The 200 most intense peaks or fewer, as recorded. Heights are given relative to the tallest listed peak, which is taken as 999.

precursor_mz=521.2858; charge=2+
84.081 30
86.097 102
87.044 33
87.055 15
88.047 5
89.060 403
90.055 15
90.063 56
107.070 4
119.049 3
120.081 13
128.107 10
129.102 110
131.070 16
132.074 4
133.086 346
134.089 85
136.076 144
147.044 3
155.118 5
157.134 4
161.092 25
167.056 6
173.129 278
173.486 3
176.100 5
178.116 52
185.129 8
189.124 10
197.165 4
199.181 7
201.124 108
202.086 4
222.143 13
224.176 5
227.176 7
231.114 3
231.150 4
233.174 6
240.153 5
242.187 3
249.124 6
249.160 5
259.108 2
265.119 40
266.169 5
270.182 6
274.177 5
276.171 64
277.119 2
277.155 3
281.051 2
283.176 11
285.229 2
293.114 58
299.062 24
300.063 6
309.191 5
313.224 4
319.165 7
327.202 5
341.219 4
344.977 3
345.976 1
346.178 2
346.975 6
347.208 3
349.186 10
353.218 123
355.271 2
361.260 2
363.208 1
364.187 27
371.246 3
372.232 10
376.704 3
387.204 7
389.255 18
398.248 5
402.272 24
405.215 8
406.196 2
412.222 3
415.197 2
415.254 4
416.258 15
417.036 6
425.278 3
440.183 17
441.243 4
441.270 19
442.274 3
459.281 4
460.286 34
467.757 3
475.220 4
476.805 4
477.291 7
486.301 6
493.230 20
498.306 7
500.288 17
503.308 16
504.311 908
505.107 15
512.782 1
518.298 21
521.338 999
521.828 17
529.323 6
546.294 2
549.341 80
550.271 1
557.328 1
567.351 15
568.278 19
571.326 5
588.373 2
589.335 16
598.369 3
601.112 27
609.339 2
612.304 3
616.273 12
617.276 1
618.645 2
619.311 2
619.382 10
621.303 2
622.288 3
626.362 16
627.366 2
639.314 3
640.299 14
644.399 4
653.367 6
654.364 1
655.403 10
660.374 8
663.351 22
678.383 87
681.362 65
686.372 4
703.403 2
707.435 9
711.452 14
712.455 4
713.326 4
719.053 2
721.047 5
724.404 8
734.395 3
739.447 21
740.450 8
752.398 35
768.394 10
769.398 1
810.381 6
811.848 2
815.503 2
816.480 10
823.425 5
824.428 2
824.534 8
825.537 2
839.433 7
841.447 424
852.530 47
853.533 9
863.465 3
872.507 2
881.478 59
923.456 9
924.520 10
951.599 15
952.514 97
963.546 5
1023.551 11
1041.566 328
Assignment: SLYEFKIAA
Match confidence: 99%
Other possibilities: n/a
PTMs: none | Theoretical neutral mass: 1040.5542 Da | Intensity explained: 32% | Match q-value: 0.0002 | Protein: Myomesin-2 (MYOM2, P54296) | Protein positions: 779-787 | Species: Homo sapiens | Measured neutral mass: 1040.557 Da
Labelled peaks: 84.081: K-NH3 immonium, 86.097: L/I immonium, 90.055: y1, 120.081: F immonium, 136.076: Y immonium, 161.092: y2, 173.129: a2, 201.124: b2, 274.177: y3, 313.224: int. KIA, 346.178: b3-H2O, 364.187: b3, 387.204: int. EFK-H2O, 389.255: int. FKI, 402.272: y4, 405.215: int. EFK, 406.196: int. LYE, 412.222: y7-H2O++, 440.183: int. YEF, 441.243: b7++, 467.757: b8-H2O++, 475.220: b4-H2O, 493.230: b4, 518.298: int. EFKI, 549.341: y5, 568.278: int. YEFK, 612.304: a5, 622.288: b5-H2O, 640.299: b5, 660.374: y6-H2O, 678.383: y6, 768.394: b6, 769.398: b6 isotope, 841.447: y7, 863.465: b7-H2O, 881.478: b7, 924.520: a8, 952.514: b8, 1041.566: parent
Likely also present: RVLEQLIVA/2 at m/z 520.83, with 189.124: y2, 498.306: b4, 626.362: b5, 739.447: b6, 852.530: b7, 951.599: b8

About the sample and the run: The sample material stems from Homo sapiens. The analysis was done without digesting the sample with a protease. Mass spectrometer used: Orbitrap Fusion.